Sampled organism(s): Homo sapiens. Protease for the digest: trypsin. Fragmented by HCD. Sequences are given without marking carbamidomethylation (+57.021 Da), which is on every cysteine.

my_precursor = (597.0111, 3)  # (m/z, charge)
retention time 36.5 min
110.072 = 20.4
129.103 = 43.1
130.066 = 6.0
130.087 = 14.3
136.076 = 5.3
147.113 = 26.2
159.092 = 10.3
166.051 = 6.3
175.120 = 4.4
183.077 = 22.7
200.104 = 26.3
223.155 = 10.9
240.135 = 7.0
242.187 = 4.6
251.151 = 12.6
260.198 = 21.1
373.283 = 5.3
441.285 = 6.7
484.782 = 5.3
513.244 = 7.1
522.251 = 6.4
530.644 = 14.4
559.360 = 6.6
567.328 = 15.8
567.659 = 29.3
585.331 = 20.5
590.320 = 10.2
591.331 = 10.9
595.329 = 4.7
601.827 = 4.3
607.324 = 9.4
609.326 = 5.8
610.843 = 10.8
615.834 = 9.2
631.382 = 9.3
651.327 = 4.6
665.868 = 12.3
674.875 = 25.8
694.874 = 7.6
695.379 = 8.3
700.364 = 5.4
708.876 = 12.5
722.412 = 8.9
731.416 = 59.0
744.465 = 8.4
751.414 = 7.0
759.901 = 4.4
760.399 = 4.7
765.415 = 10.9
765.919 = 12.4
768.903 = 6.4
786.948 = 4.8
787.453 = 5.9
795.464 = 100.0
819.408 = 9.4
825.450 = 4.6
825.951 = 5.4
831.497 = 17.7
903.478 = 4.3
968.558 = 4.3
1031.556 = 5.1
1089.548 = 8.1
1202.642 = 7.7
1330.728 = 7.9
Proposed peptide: AQKLQYRVNEWLLK - secure, 99%
Molecular formula: C83H133N23O21
Monoisotopic mass: 1788.0046 Da
Intensity explained: 63%
Taxon: Homo sapiens
Order not fixed by the main ion series: A1-Q2, Y6-E10
Peaks accounted for:
y1-H2O	129.103
y1-NH3	130.087
imm. Y	136.076
y1	147.113
imm. W	159.092
b2-NH3	183.077
b2	200.104
y2-H2O	242.187
y2	260.198
y3	373.283
b4	441.285
y12 3+	530.644
y4	559.360
prec-NH3 3+	591.331
b10-NH3 2+	607.324
y9 2+	610.843
b10 2+	615.834
y10-H2O 2+	665.868
y10 2+	674.875
b11-NH3 2+	700.364
b11 2+	708.876
y11-H2O 2+	722.412
y11 2+	731.416
b12 2+	765.415
b12 2+ iso1	765.919
y12-NH3 2+	786.948
y12-NH3 2+ iso1	787.453
y12 2+	795.464
y10-H2O	1330.728